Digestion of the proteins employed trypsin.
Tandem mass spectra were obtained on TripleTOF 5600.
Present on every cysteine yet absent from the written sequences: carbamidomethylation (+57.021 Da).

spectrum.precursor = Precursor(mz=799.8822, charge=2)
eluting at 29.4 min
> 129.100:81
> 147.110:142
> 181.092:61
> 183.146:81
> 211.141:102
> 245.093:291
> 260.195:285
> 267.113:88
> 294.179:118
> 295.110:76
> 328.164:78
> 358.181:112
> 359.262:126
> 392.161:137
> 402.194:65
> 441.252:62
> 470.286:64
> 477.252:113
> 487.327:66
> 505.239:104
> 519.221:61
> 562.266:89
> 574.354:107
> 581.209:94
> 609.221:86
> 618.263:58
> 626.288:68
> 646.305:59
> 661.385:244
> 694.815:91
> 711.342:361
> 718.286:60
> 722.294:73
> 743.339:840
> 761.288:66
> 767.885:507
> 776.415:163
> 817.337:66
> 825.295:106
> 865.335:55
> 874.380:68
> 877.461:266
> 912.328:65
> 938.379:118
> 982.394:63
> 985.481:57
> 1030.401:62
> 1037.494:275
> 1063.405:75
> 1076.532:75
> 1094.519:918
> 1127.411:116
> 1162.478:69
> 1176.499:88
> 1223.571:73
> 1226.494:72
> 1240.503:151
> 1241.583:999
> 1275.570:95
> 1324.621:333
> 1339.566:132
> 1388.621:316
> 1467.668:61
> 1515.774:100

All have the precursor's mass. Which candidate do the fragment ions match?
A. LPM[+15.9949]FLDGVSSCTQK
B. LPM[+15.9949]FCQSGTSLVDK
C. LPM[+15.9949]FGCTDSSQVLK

C fits best. Matched b and y ions: 9 for A, 9 for B and 22 for C.

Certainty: very strong
Annotation: 147.110: y1; 260.195: y2; 359.262: y3; 487.327: y4; 574.354: y5; 661.385: y6; 776.415: y7; 877.461: y8; 1037.494: y9; 1094.519: y10; 1241.583: y11; 1388.621: y12; 694.815: y12^2+; 743.339: y13^2+; 211.141: b2; 358.181: b3; 505.239: b4; 562.266: b5; 722.294: b6; 938.379: b8; 1240.503: b11; 1339.566: b12; 1223.571: y11-H2O; 1324.621: y12-CH4SO; 1467.668: y13-H2O; 711.342: y13-CH4SO^2+; 294.179: b3-CH4SO; 441.252: b4-CH4SO; 874.380: b8-CH4SO; 1176.499: b11-CH4SO; 1275.570: b12-CH4SO; 183.146: a2; 477.252: a4; 767.885: precursor-CH4SO^2+; 295.110: int M[+15.9949]F; 392.161: int PM[+15.9949]F